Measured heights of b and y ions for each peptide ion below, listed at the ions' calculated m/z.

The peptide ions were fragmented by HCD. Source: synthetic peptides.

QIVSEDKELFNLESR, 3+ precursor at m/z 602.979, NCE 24
175.119 1 "y1"
242.150 16 "b2"
252.642 1 "y4(2+)"
262.151 12 "y2"
309.664 3 "y5(2+)"
341.218 3 "b3"
383.198 7 "y6(2+)"
391.194 19 "y3"
504.278 16 "y4"
568.309 5 "y9(2+)"
595.309 1 "b10(2+)"
618.321 34 "y5"
625.822 15 "y10(2+)"
690.344 12 "y11(2+)"
733.860 81 "y12(2+)"
765.389 21 "y6"
783.394 100 "y13(2+)"
839.936 5 "y14(2+)"
878.473 8 "y7"
1007.516 6 "y8"

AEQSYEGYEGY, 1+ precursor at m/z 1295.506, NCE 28
182.081 15 "y1"
201.087 50 "b2"
239.103 10 "y2"
329.146 100 "b3"
368.145 38 "y3"
416.178 67 "b4"
531.209 19 "y4"
579.241 60 "b5"
588.230 22 "y5"
708.284 92 "b6"
717.273 76 "y6"
765.305 75 "b7"
880.336 56 "y7"
928.368 83 "b8"
967.368 24 "y8"
1057.411 49 "b9"
1095.427 18 "y9"
1114.432 21 "b10"

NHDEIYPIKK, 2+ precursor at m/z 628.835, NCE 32
147.113 37 "y1"
252.109 100 "b2"
275.208 62 "y2"
367.136 23 "b3"
386.667 4 "b6(2+)"
388.292 5 "y3"
435.193 3 "b7(2+)"
485.345 62 "y4"
496.179 37 "b4"
571.814 41 "y9(2+)"
609.263 55 "b5"
648.408 24 "y5"
761.492 10 "y6"
772.326 64 "b6"
869.379 9 "b7"
890.535 21 "y7"
982.463 17 "b8"
1005.562 62 "y8"
1110.558 2 "b9"

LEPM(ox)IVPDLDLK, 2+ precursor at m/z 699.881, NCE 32
147.113 9 "y1"
243.134 6 "b2"
260.197 24 "y2"
375.224 4 "y3"
487.222 1 "b4"
488.308 12 "y4"
530.291 3 "y9(2+)"
578.818 100 "y10(2+)"
603.335 2 "y5"
700.388 59 "y6"
799.456 19 "y7"
912.540 22 "y8"
1059.575 6 "y9"
1156.628 6 "y10"

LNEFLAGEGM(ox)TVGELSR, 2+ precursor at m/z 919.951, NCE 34
175.119 18 "y1"
228.134 93 "b2"
262.151 20 "y2"
357.177 100 "b3"
375.235 34 "y3"
504.245 32 "b4"
561.299 62 "y5"
611.790 1 "y12(2+)"
617.329 7 "b5"
660.367 27 "y6"
688.366 3 "b6"
745.388 4 "b7"
761.415 27 "y7"
908.451 4 "y8"
965.472 35 "y9"
1094.515 13 "y10"
1151.536 69 "y11"
1222.573 61 "y12"
1335.657 24 "y13"
1482.726 7 "y14"
1611.768 1 "y15"

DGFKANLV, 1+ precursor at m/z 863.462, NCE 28
173.056 1 "b2"
231.170 2 "y2"
320.124 21 "b3"
448.219 26 "b4"
519.256 87 "b5"
544.345 33 "y5"
633.299 61 "b6"
691.414 8 "y6"
746.383 100 "b7"
748.435 26 "y7"

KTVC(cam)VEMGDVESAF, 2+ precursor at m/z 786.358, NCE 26
166.086 100 "y1"
237.123 64 "y2"
324.155 30 "y3"
453.198 14 "y4"
489.249 16 "b4"
510.728 22 "b9(2+)"
560.262 39 "b10(2+)"
588.317 54 "b5"
624.784 46 "b11(2+)"
668.300 26 "b12(2+)"
717.360 33 "b6"
848.400 48 "b7"
905.422 12 "b8"
1020.449 90 "b9"
1119.517 82 "b10"
1248.560 53 "b11"
1335.592 22 "b12"

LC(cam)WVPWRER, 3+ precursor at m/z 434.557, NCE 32
175.119 38 "y1"
274.122 15 "b2"
304.162 5 "y2"
372.201 100 "y5(2+)"
421.735 31 "y6(2+)"
460.263 2 "y3"
514.775 65 "y7(2+)"
594.790 97 "y8(2+)"
646.342 2 "y4"
743.395 44 "y5"
842.463 3 "y6"

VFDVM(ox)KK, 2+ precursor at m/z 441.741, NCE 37
147.113 35 "y1"
247.144 19 "b2"
261.159 4 "y4(2+)"
275.208 71 "y2"
318.673 6 "y5(2+)"
362.171 44 "b3"
392.207 21 "y6(2+)"
422.243 53 "y3"
521.312 62 "y4"
636.339 100 "y5"
783.407 59 "y6"

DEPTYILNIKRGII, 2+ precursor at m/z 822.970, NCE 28
245.077 8 "b2"
342.130 3 "b3"
443.177 5 "b4"
458.309 8 "y4"
520.353 2 "y9(2+)"
586.404 8 "y5"
601.885 7 "y10(2+)"
606.241 7 "b5"
652.408 2 "y11(2+)"
672.370 4 "b11(2+)"
699.488 5 "y6"
700.935 100 "y12(2+)"
719.325 7 "b6"
757.422 7 "b13(2+)"
765.456 16 "y13(2+)"
813.531 18 "y7"
832.409 3 "b7"
926.615 28 "y8"
1039.699 19 "y9"
1059.536 2 "b9"
1202.762 9 "y10"
1303.810 4 "y11"
1400.862 6 "y12"